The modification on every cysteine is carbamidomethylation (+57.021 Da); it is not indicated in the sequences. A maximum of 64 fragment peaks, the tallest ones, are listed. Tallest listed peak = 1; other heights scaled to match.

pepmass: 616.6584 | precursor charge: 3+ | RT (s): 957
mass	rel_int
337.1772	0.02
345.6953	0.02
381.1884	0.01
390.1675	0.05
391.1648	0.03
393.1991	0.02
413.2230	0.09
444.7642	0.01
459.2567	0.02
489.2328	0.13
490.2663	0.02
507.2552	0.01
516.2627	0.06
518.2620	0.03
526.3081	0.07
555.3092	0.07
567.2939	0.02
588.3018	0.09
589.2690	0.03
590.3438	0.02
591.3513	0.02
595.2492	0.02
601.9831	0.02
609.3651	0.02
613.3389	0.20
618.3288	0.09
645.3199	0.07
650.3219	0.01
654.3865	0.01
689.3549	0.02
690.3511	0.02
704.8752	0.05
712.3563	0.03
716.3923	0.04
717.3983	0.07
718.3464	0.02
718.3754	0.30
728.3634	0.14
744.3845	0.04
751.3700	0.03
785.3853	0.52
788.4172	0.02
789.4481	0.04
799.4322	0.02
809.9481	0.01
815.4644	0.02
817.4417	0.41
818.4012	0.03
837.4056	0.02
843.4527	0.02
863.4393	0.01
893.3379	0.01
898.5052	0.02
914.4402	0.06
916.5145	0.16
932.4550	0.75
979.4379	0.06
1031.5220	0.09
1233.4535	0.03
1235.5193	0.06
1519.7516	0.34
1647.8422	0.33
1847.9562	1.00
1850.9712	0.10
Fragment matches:
- precursor, 1847.9562
- y8, 932.4550
- y7, 785.3853
- b7, 817.4417
- y13, 1519.7516
- y14, 1647.8422
- b6, 718.3754
- y5, 613.3389
- b8, 916.5145
- y6, 728.3634
- internal PEYV, 489.2328
- y9, 1031.5220
- y3, 413.2230
- internal PEYVV, 588.3018
- b5, 555.3092
- y4, 526.3081
- y8-H2O, 914.4402
- y9++, 516.2627
- internal PEY, 390.1675
- a7, 789.4481
- internal KPEY, 518.2620
- y13-H2O++, 751.3700
- b7-H2O, 799.4322
- b8-H2O, 898.5052
- y7++, 393.1991
- y9-H2O++, 507.2552
Potential peptides: {"TVKPEYVVFGDSITHR": "confident"}
Mods: none
Calculated monoisotopic mass: 1846.9577 Da
Share of listed intensity explained: 82%
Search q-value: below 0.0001
Species: Akkermansia muciniphila

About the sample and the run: The material is from Akkermansia muciniphila ATCC BAA-835. Sample details: strain: ATCC BAA-835; treatment: monoculture; medium: BHI base medium; material: cell pellet; time: 24 h. Peptides were generated by digestion with trypsin. Instrument used: timsTOF Pro.